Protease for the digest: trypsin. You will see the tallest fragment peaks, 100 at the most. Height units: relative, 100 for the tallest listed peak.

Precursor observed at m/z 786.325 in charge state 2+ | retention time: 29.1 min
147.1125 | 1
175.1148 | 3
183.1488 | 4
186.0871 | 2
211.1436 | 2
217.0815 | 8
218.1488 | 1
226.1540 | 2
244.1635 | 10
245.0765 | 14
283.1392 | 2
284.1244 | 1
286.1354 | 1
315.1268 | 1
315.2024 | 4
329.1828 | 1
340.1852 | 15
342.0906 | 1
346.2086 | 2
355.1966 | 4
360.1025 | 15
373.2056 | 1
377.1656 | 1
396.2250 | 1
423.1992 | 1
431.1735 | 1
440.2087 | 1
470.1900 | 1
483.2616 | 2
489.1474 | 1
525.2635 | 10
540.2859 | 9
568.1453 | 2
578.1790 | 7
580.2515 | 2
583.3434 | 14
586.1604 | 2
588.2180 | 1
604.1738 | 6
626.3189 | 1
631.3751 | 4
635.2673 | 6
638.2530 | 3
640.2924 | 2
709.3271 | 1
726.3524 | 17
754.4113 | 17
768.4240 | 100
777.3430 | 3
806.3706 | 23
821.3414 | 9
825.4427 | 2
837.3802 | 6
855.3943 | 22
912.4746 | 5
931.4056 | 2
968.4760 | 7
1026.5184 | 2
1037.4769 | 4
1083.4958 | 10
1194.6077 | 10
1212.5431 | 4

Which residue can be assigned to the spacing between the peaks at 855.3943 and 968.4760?
The separation is 113.0817, consistent with leucine or isoleucine (L/I) at residue mass 113.0841.

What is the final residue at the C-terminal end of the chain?
It is lysine (K).

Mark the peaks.
147.11 = y1 | 217.08 = a2 | 218.15 = y2 | 245.08 = b2 | 329.18 = y3-NH3 | 342.09 = b3-H2O | 346.21 = y3 | 360.10 = b3 | 483.26 = y4 | 489.15 = b4 | 540.29 = y5 | 586.16 = b5-H2O | 604.17 = b5 | 709.33 = y7-NH3 | 726.35 = y7 | 837.38 = y8-H2O | 855.39 = y8 | 968.48 = y9 | 1083.50 = y10 | 1212.54 = y11

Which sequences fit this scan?
1. DEDEDIEGEGHQAK (very strong, 99%)

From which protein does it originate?
Cleavage and polyadenylation specificity factor subunit 1 (CPSF160, Q9FGR0), residues 455 to 468; number of other genes with the same peptide: 3.